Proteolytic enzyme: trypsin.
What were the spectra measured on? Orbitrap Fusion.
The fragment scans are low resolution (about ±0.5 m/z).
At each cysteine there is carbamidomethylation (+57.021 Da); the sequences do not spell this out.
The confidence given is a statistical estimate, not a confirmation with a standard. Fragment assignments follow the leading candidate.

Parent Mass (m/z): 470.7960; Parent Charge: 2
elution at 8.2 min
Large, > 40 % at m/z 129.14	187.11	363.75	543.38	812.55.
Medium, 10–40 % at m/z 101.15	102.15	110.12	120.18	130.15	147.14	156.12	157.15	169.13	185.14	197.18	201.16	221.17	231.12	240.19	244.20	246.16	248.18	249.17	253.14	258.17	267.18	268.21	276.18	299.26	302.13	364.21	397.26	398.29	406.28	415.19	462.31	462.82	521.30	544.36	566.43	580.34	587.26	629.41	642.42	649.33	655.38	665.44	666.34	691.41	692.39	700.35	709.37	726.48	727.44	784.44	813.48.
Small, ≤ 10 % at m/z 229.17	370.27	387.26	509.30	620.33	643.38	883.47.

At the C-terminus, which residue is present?
That is lysine (K).

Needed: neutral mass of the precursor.
Taking the proton mass 1.00728 off the m/z and then multiplying by 2 gives 939.577 Da.

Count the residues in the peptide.
Its length is 9 residues.

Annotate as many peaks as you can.
y1 +K 147.14
y2 +E 276.18
y5 +PAV 543.38
y6 +V 642.42
y8 +GI 812.55
b3 +KGI 299.26
b4 +V 398.29
b6 +PA 566.43
b7 +V 665.44
y1-H2O 129.14
y2-H2O 258.17
b2-NH3 169.13
a1 101.15
y5 M+1 544.36
y8 M+1 813.48

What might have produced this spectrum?
KGIVPAVEK (0.99)

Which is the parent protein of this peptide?
Glutamyl-tRNA reductase (hemA, A9A333), residues 332 to 340.